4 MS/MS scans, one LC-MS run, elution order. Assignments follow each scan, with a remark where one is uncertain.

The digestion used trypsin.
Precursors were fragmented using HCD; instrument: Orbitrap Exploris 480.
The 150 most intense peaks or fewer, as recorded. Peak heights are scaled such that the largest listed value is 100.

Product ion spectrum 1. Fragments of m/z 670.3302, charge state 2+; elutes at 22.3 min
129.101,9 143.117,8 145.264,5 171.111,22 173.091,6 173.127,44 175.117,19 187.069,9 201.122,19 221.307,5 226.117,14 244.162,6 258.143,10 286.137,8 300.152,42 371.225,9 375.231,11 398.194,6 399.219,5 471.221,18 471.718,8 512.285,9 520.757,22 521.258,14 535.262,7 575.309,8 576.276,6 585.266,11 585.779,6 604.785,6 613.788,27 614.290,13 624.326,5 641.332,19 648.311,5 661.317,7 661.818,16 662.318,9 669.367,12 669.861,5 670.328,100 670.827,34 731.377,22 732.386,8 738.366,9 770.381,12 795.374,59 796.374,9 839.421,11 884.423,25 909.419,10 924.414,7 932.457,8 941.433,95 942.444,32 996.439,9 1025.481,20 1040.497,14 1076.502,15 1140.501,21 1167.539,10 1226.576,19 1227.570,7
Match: IGEVGNEEHSLR
Confidence in the match: 99%
Also possible: nothing close
Precursor mass error: -5.2 ppm
Share of listed intensity explained: 70%
Bonds covered: 10 of 11
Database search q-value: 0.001
Termini: one end was not made by the enzyme
Peak labels: a2 = 143.117, b2 = 171.111, internal SL-28 = 173.127, y1 = 175.117, internal GE = 187.069, internal SL = 201.122, internal GEV = 286.137, b3 = 300.152, a4 = 371.225, y3 = 375.231, b4 = 399.219, y8^2 = 471.221, y8^2 M+1 = 471.718, y4 = 512.285, y9^2 = 520.757, y9^2 M+1 = 521.258, y10-18^2 = 576.276, y10^2 = 585.266, y11-18^2 = 604.785, y11^2 = 613.788, y11^2 M+1 = 614.290, y5 = 641.332, prec-18^2 = 661.317, prec-17^2 = 661.818, prec-17^2 M+1 = 662.318, prec^2 = 670.328, prec^2 M+1 = 670.827, y6 = 770.381, y7 = 884.423, y8-17 = 924.414, y8 = 941.433, y8 M+1 = 942.444, y9 = 1040.497, y11 = 1226.576, y11 M+1 = 1227.570

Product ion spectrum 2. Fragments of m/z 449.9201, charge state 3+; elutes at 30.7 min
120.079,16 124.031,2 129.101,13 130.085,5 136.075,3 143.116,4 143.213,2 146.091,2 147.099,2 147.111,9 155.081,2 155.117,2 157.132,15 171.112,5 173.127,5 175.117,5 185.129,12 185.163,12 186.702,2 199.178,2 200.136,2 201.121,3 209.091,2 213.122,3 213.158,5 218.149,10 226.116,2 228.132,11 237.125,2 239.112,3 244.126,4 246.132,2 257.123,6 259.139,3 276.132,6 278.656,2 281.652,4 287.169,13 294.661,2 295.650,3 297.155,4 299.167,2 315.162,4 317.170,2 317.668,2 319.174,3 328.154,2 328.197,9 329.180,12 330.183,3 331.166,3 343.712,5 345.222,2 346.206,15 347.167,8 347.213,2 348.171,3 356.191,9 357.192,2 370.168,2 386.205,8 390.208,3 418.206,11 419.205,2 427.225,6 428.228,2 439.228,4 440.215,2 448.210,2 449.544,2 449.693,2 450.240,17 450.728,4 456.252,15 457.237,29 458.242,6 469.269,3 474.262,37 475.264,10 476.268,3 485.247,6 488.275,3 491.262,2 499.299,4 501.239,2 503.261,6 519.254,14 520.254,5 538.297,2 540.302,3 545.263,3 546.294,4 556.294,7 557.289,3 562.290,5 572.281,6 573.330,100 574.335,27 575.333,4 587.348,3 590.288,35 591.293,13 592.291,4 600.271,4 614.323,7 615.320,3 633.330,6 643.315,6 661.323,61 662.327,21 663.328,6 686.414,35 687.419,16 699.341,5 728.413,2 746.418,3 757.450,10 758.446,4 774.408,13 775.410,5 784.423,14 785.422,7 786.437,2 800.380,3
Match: DKAGFAAIVQQAK with an M+1 precursor
Confidence in the match: 99%
Also possible: nothing close
Share of listed intensity explained: 77%
Bonds covered: 11 of 12
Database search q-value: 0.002
Peak labels: imm(F) = 120.079, y1-18 = 129.101, y1-17 = 130.085, y1 = 147.111, internal AI-28 = 157.132, internal AI = 185.129, internal IV-28 = 185.163, y2-18 = 200.136, y2-17 = 201.121, internal IV = 213.158, y2 = 218.149, b2-18 = 226.116, internal VQ = 228.132, b2 = 244.126, internal QQ = 257.123, internal AGF = 276.132, y5-17^2 = 278.656, y5^2 = 287.169, b6^2 = 295.650, b3-18 = 297.155, b3 = 315.162, y3-18 = 328.197, y3-17 = 329.180, y3-17 M+1 = 330.183, b7^2 = 331.166, y6^2 = 343.712, y3 = 346.206, internal AGFA = 347.167, y3 M+1 = 347.213, internal AGFA M+1 = 348.171, internal VQQ = 356.191, internal VQQ M+1 = 357.192, internal VQQA = 427.225, internal VQQA M+1 = 428.228, y4-18 = 456.252, y4-17 = 457.237, y4-17 M+1 = 458.242, y4 = 474.262, y4 M+1 = 475.264, y4 M+2 = 476.268, y9^2 = 488.275, b5-18 = 501.239, b5 = 519.254, b5 M+1 = 520.254, b11-18^2 = 556.294, a6 = 562.290, b6-18 = 572.281, y5 = 573.330, y5 M+1 = 574.335, y5 M+2 = 575.333, b6 = 590.288, b6 M+1 = 591.293, b6 M+2 = 592.291, a7 = 633.330, b7-18 = 643.315, b7 = 661.323, b7 M+1 = 662.327, b7 M+2 = 663.328, y6 = 686.414, y6 M+1 = 687.419, a8 = 746.418, y7 = 757.450, b8 = 774.408, b8 M+1 = 775.410

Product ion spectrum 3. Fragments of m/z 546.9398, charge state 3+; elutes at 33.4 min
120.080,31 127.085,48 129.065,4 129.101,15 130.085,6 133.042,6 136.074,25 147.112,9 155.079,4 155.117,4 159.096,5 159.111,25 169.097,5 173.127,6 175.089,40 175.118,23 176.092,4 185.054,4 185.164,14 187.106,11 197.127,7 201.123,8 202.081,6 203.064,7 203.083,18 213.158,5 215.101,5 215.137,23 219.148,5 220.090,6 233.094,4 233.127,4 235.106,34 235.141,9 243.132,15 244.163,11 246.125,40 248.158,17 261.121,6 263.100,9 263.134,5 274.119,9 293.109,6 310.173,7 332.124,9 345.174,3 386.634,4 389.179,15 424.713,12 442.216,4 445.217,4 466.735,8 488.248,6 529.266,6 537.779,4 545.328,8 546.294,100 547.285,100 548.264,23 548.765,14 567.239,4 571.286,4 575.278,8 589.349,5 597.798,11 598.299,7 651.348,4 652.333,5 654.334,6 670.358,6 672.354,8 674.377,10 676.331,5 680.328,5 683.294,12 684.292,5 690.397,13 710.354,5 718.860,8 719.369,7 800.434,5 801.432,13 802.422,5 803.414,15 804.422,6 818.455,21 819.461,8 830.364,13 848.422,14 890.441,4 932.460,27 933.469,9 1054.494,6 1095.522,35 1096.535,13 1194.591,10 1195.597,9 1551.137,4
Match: no peptide assigned

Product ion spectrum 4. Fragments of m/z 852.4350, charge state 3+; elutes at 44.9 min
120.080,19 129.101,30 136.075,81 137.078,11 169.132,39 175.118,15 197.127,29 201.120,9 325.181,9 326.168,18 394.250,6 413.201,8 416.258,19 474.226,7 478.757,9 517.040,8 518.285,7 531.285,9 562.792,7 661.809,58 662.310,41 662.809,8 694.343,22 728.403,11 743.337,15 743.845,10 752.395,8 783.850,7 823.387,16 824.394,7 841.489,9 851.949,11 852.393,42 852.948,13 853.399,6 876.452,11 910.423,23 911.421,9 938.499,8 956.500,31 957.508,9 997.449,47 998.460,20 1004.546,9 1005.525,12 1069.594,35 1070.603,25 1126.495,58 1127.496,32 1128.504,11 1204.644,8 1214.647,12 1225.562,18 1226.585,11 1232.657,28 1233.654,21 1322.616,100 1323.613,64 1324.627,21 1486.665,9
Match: EVKPQVFAGLYPVESSEYDQLR with an M+1 precursor
Confidence in the match: 99%
Also possible: nothing close
Share of listed intensity explained: 78%
Bonds covered: 12 of 21
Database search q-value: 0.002
Peak labels: imm(F) = 120.080, imm(Y) = 136.075, imm(Y) M+1 = 137.078, internal PV-28 = 169.132, y1 = 175.118, internal PV = 197.127, a2 = 201.120, internal PVE = 326.168, internal PVES = 413.201, y3 = 416.258, b9^2 = 478.757, y4 = 531.285, y11^2 = 661.809, y11^2 M+1 = 662.310, y11^2 M+2 = 662.809, y5 = 694.343, y12^2 = 743.337, y12^2 M+1 = 743.845, y6 = 823.387, y6 M+1 = 824.394, y7 = 910.423, y7 M+1 = 911.421, b9-18 = 938.499, y8 = 997.449, y8 M+1 = 998.460, b10 = 1069.594, b10 M+1 = 1070.603, y9 = 1126.495, y9 M+1 = 1127.496, y9 M+2 = 1128.504, b11-18 = 1214.647, y10 = 1225.562, b11 = 1232.657, b11 M+1 = 1233.654, y11 = 1322.616, y11 M+1 = 1323.613, y11 M+2 = 1324.627